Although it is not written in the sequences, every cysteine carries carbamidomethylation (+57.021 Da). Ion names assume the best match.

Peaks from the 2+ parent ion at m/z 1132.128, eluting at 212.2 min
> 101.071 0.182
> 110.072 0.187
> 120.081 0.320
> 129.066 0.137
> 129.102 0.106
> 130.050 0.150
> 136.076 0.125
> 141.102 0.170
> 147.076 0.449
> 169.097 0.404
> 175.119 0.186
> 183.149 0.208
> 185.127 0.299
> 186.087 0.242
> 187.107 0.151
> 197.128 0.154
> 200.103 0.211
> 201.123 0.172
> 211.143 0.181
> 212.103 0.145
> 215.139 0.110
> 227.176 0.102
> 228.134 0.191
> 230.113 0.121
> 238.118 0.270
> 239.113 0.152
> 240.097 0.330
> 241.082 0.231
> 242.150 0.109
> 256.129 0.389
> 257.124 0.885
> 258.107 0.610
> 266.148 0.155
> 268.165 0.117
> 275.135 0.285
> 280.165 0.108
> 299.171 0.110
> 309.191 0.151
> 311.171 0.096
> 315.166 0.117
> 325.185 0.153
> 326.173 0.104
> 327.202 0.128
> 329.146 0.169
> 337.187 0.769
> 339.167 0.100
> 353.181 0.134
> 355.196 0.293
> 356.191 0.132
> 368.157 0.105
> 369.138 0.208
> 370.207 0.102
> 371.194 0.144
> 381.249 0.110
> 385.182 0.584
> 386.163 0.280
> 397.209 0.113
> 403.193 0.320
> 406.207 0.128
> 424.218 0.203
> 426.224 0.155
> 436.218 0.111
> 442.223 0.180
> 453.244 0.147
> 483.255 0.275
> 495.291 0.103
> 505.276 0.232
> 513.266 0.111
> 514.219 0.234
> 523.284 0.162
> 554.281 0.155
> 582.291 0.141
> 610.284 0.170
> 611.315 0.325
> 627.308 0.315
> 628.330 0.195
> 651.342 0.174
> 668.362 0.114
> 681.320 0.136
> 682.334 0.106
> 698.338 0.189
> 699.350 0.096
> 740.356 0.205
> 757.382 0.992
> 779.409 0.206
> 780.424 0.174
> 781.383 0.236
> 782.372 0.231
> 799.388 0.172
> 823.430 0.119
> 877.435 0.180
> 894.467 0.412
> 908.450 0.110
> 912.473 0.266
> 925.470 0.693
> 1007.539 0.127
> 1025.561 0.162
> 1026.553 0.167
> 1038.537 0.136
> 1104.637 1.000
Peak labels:
  101.071 imm(Q)
  129.066 y1-H2O
  130.050 y1-NH3
  141.102 int PA-CO
  147.076 y1
  169.097 int PA
  183.149 int LP-CO
  185.127 int LA
  186.087 b2
  187.107 int SV
  197.128 int TL-H2O
  200.103 int AQ
  201.123 int LS
  211.143 int LP
  215.139 int TL
  227.176 int LL
  228.134 int VQ
  238.118 int PAS-H2O
  239.113 b3-H2O
  240.097 b3-NH3
  256.129 int PAS
  257.124 b3
  258.107 y2-NH3
  266.148 int PAP
  275.135 y2
  315.166 int SVQ
  329.146 int AQE
  337.187 int PAPA
  353.181 int QEL-H2O
  355.196 int PASV
  356.191 int VQQ
  368.157 b4-NH3
  371.194 int QEL
  385.182 b4
  386.163 y3-NH3
  403.193 y3
  424.218 int PAPAS
  483.255 int PASVQ
  514.219 b5
  523.284 int PAPASV
  610.284 b6-NH3
  611.315 int PASVQQ
  627.308 b6
  681.320 b7-NH3
  698.338 b7
  740.356 y7-NH3
  757.382 y7
  781.383 b8-H2O
  782.372 b8-NH3
  799.388 b8
  894.467 b9-H2O
  908.450 y9-NH3
  912.473 b9
  925.470 y9
  1007.539 b10-H2O
  1025.561 b10
Leading candidate: NAAQELATLLLSLPAPASVQQQ
Confidence: strong
Elemental formula: C99H167N27O33; Explained intensity: 68%; Bond coverage: 14 of 21; From protein: E3 ubiquitin-protein ligase UBR4 (UBR4, Q5T4S7); Species: Homo sapiens; Neutral mass: 2262.241 Da; Order taken from the database: N1-A2, L11-L13, P14-A15, P16-V19

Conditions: The sample was obtained from Homo sapiens. Conditions of this sample: material: breast tumour tissue (FFPE) spiked with super-SILAC mix. Dissociation method: HCD.